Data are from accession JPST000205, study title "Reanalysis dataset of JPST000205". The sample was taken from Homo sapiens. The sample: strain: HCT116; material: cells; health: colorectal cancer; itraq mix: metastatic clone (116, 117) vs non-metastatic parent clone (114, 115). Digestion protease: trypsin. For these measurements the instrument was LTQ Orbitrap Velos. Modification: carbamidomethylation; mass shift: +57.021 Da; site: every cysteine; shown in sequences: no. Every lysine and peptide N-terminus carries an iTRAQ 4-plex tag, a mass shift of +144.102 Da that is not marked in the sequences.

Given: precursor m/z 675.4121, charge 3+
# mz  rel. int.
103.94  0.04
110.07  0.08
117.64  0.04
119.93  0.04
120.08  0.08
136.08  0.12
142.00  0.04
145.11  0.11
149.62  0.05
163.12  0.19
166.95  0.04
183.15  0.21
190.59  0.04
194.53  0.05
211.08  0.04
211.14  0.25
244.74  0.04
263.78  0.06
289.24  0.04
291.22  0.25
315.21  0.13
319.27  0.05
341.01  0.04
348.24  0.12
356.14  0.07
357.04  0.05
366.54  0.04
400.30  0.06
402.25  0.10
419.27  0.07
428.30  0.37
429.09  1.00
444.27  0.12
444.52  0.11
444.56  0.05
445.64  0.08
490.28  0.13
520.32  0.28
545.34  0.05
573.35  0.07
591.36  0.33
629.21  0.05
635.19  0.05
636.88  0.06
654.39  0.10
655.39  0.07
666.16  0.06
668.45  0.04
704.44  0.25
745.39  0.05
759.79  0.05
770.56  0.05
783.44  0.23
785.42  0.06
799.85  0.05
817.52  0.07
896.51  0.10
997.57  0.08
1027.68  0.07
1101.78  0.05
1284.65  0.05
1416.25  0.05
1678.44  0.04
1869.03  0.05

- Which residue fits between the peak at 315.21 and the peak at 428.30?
  The match is leucine or isoleucine (L/I): gap 113.09, residue mass 113.08.

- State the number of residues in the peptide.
  Peptide length = 16 residues.

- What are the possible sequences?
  {"GLLPEELTPLILATQK": 0.99}

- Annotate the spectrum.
  145.11: tag ion, 291.22: y1, 315.21: b2, 356.14: int. PEE, 400.30: a3, 402.25: y2-NH3, 419.27: y2, 428.30: b3, 520.32: y3, 573.35: y4-H2O, 591.36: y4, 654.39: b5, 704.44: y5, 783.44: b6, 817.52: y6, 896.51: b7, 997.57: b8, 1027.68: y8

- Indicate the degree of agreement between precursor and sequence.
  The m/z should be 675.4130 in theory, so the error is -1.4 ppm.